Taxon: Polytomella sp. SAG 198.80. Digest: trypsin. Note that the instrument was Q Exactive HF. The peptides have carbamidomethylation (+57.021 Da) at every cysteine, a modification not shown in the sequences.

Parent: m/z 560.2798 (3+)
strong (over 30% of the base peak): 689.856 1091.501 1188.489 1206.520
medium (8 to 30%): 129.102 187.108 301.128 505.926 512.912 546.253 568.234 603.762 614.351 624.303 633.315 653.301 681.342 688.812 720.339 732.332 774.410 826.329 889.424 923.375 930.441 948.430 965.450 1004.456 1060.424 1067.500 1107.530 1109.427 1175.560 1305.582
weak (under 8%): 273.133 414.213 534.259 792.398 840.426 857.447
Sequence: YHLGTSYNRPTANGK (prob. 0.90)
Theoretical neutral mass: 1677.8223 Da
Mass error: -2.8 ppm
Matched intensity: 23%
Source protein: 2-oxoglutarate dehydrogenase, mitochondrial (PPAR00522_LOCUS21743, A0A7S0YTI5)
Position in protein: 336-350
Measured neutral mass: 1677.818 Da
Fragment annotation: y1-H2O+ = 129.102 | y2-NH3+ = 187.108 | a2+ = 273.133 | b2+ = 301.128 | b3+ = 414.213 | y14+++ = 505.926 | y12-H2O++ = 624.303 | y12++ = 633.315 | y13++ = 689.856 | y8-NH3+ = 840.426 | y8+ = 857.447